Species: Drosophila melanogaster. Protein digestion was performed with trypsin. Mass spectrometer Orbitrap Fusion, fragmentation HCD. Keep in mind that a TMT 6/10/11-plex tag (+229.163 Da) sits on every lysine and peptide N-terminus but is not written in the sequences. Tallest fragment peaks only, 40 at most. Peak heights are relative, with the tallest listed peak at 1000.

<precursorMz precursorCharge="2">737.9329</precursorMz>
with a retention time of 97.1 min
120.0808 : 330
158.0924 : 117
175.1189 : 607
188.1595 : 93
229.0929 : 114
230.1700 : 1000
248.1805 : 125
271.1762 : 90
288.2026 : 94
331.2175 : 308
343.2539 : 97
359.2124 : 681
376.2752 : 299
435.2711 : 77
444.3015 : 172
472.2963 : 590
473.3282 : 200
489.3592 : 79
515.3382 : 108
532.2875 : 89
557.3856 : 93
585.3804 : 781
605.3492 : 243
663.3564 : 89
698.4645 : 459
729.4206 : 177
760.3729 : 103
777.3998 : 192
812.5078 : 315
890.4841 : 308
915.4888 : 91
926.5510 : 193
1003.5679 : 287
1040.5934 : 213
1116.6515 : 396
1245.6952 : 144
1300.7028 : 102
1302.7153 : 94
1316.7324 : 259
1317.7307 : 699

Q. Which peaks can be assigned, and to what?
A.
y(1): 175.1189
y(2): 288.2026
y(3): 435.2711
y(5): 663.3564
y(6): 777.3998
y(7): 890.4841
y(8): 1003.5679
y(9): 1116.6515
b(1): 359.2124
b(2): 472.2963
b(3): 585.3804
b(4): 698.4645
b(5): 812.5078
b(6): 926.5510
b(7): 1040.5934
y(1)-NH3: 158.0924
y(2)-NH3: 271.1762
y(4)-NH3: 532.2875
y(6)-NH3: 760.3729
a(1): 331.2175
a(2): 444.3015
a(3): 557.3856
precursor-NH3^2: 729.4206
internal-NN: 229.0929
imm(F): 120.0808
intact tag: 230.1700

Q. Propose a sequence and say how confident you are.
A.
  ELLLNNNFLR - secure, 99%

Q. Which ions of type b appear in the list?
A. b1, b2, b3, b4, b5, b6 and b7.